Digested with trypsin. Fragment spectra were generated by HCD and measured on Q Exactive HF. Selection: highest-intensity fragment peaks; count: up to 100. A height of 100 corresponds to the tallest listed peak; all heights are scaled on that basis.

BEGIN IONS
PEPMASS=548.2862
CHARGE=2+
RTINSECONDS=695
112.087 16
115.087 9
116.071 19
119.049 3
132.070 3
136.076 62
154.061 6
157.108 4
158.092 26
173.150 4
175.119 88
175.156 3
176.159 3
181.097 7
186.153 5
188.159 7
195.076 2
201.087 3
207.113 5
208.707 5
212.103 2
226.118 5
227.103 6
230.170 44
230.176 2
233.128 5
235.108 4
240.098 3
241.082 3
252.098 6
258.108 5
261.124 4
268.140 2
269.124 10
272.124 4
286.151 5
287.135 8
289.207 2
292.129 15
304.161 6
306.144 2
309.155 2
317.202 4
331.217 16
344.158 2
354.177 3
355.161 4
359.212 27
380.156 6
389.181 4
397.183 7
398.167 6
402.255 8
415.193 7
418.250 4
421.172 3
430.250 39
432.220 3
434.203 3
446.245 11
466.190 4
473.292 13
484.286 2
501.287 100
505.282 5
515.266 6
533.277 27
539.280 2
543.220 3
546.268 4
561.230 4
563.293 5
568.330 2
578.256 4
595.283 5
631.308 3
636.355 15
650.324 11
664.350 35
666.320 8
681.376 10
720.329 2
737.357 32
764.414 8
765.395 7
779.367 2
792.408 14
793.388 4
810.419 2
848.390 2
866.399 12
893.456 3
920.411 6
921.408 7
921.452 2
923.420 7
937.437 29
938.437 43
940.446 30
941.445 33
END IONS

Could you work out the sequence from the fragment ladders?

In neutral form, the 2+ precursor at m/z 548.2862 has a mass of 1094.558 Da.

Beginning at water plus a proton (19.018), read the y ions from the C-terminus:
y1 175.119: +156.101 = R
y2 304.161: +129.042 = E
y3 432.220: +128.059 = Q
y4 595.283: +163.063 = Y
y5 666.320: +71.037 = A
y6 737.357: +71.037 = A
Last y ion to whole peptide (MH+): 358.21 = E with the terminal +229.16

b series, N-terminal residue first, counted from a proton (1.007):
b1 359.212: +358.205 = E with the terminal +229.16
b2 430.250: +71.038 = A
b3 501.287: +71.037 = A
b4 664.350: +163.063 = Y
b5 792.408: +128.058 = Q
b6 921.452: +129.044 = E
Gap between the last b ion and the whole peptide (MH+, less water): 156.10 = R

Answer: the peptide is [TMT6plex]-EAAYQER, with calculated mass 1094.556 Da.

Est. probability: 99%
Marked peaks:
175.119: y1
304.161: y2
432.220: y3
595.283: y4
666.320: y5
737.357: y6
359.212: b1
430.250: b2
501.287: b3
664.350: b4
792.408: b5
921.452: b6
157.108: y1-18
158.092: y1-17
286.151: y2-18
287.135: y2-17
415.193: y3-17
578.256: y4-17
720.329: y6-17
331.217: a1
402.255: a2
473.292: a3
636.355: a4
764.414: a5
893.456: a6
539.280: precursor-18(2+)
207.113: int. AY-28
235.108: int. AY
240.098: int. QE-18
258.108: int. QE
292.129: int. YQ
306.144: int. AAY
421.172: int. YQE
434.203: int. AAYQ
112.087: Imm-R-17
136.076: Imm-Y
230.170: whole tag